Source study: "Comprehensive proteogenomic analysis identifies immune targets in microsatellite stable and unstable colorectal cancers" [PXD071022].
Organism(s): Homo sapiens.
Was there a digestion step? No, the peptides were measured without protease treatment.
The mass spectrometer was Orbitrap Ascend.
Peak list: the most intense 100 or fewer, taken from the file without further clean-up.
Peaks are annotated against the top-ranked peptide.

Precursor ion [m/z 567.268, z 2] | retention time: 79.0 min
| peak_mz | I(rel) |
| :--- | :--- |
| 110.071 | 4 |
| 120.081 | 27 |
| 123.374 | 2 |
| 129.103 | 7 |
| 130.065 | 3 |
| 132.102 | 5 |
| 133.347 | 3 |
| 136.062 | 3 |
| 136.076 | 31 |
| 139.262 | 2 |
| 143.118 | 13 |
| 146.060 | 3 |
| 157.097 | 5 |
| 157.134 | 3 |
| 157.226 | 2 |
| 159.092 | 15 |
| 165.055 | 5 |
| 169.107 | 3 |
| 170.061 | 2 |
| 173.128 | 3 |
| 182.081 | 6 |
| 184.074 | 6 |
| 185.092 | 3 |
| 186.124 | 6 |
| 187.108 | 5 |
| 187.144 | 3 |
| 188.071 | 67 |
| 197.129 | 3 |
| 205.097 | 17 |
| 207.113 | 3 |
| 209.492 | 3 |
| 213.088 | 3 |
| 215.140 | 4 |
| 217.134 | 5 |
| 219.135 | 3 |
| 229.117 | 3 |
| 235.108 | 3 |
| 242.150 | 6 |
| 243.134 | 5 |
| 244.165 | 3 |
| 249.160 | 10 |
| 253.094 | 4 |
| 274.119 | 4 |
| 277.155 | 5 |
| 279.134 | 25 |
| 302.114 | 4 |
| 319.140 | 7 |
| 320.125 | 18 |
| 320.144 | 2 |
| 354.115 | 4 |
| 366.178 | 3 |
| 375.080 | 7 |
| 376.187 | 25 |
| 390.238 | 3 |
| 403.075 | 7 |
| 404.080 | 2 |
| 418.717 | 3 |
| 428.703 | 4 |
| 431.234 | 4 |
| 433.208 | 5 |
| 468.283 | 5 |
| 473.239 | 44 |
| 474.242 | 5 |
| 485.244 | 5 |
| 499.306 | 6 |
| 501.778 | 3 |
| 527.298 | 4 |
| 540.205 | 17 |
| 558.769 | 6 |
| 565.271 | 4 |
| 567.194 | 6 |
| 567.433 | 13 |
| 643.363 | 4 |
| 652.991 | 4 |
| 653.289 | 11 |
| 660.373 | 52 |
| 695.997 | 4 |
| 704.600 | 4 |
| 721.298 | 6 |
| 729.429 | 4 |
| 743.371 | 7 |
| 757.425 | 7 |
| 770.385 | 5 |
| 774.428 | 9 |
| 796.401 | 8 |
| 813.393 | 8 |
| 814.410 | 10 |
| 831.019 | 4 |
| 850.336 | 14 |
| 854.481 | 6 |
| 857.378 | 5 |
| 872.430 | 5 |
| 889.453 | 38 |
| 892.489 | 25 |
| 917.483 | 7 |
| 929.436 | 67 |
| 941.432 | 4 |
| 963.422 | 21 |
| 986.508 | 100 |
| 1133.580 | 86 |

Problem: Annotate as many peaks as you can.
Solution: [(110.071, "H immonium"), (136.076, "Y immonium"), (159.092, "W immonium"), (205.097, "y1"), (249.160, "a2"), (277.155, "b2"), (302.114, "y2-H2O"), (320.125, "y2"), (390.238, "b3"), (499.306, "a4"), (527.298, "b4"), (743.371, "b6"), (796.401, "b7-H2O"), (814.410, "b7"), (857.378, "y7"), (929.436, "b8")]

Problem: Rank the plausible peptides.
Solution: YLIHDTADW
Certainty: 99%
Alternative assignments: none

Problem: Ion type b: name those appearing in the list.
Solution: b2, b3, b4, b6, b7 and b8.

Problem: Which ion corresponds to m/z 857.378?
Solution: Peak m/z 857.378 -> y7: the last 7 residues (IHDTADW), charge 1+.

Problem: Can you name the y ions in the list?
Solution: y1, y2 and y7.